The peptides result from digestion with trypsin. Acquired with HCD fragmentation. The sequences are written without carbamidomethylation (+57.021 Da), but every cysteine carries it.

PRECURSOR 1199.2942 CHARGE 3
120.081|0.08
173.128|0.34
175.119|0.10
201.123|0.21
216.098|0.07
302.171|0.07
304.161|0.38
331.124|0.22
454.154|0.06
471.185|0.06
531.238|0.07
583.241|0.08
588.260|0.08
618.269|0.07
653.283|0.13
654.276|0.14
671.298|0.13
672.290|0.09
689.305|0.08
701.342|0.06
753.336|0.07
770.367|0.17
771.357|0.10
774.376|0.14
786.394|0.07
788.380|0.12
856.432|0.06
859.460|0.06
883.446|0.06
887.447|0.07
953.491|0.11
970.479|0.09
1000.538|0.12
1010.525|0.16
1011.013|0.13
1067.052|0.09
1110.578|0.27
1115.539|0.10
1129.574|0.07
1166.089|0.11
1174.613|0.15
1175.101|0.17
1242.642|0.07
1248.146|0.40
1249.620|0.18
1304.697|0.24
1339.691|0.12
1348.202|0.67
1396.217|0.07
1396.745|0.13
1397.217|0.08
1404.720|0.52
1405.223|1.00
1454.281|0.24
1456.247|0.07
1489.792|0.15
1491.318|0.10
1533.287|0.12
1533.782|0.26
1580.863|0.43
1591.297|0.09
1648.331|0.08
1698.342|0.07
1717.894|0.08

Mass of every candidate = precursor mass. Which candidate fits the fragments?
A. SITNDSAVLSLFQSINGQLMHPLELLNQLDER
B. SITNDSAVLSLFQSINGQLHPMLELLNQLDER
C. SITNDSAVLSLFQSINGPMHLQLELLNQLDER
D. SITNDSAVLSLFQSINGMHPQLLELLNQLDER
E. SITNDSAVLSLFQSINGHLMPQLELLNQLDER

Final answer: D, SITNDSAVLSLFQSINGMHPQLLELLNQLDER. Series b and y, matched ions: 25 for A, 25 for B, 25 for C, 28 for D and 25 for E.

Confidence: fairly confident
Annotated peaks:
imm(F) 120.081
a2+ 173.128
y1+ 175.119
b2+ 201.123
internal TN 216.098
b3+ 302.171
y2+ 304.161
internal TND 331.124
b5+ 531.238
b6+ 618.269
b7-H2O+ 671.298
b7-NH3+ 672.290
b7+ 689.305
b8-H2O+ 770.367
b8-NH3+ 771.357
y6+ 774.376
b8+ 788.380
y14++ 859.460
b9-H2O+ 883.446
y7+ 887.447
y16++ 953.491
b10-H2O+ 970.479
y8+ 1000.538
y17++ 1010.525
y18++ 1067.052
y19++ 1110.578
y9+ 1129.574
y20-NH3++ 1166.089
y20++ 1174.613
y21++ 1248.146
y22++ 1304.697
y23-NH3++ 1339.691
y23++ 1348.202
y24-NH3++ 1396.217
y24++ 1404.720
y24++ isotope 1405.223
y25++ 1454.281
y26++ 1489.792
y27++ 1533.287
y27++ isotope 1533.782
y13+ 1580.863
y30++ 1698.342
y14+ 1717.894